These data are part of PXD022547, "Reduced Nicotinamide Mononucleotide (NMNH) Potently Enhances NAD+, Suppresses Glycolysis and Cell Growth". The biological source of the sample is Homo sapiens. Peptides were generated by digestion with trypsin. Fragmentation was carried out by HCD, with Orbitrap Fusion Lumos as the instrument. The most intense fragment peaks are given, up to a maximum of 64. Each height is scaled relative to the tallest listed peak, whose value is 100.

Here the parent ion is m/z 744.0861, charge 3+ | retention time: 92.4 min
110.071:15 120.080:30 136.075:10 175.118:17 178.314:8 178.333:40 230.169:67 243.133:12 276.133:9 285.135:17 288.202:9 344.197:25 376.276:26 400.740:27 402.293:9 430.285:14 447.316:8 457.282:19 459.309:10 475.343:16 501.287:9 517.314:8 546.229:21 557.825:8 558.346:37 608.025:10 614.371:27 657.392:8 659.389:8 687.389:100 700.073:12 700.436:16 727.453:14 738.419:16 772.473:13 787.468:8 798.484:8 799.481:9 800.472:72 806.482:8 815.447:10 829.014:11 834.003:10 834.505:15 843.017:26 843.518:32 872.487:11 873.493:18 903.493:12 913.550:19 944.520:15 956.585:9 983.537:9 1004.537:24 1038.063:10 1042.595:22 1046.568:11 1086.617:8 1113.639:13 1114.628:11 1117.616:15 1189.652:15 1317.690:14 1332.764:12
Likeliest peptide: [+229.1629]-K[+72.0211]QELLEALTK[+229.1629]HFQD
Confidence: 75%
Runners-up: none in contention
Measured neutral mass: 2229.236 Da
What each peak is:
546.229: y(4)
903.493: y(5)
1004.537: y(6)
1117.616: y(7)
1317.690: y(9)
430.285: b(1)
558.346: b(2)
687.389: b(3)
344.197: b(3)^2
800.472: b(4)
400.740: b(4)^2
913.550: b(5)
457.282: b(5)^2
1042.595: b(6)
1113.639: b(7)
843.017: b(10)^2
834.003: b(10)-H2O^2
834.505: b(10)-NH3^2
402.293: a(1)
659.389: a(3)
772.473: a(4)
738.419: precursor-NH3^3
243.133: EL internal
276.133: FQ internal
285.135: HF internal
110.071: imm H
120.080: imm F
230.169: tag ion
843.518: b(10)^2+i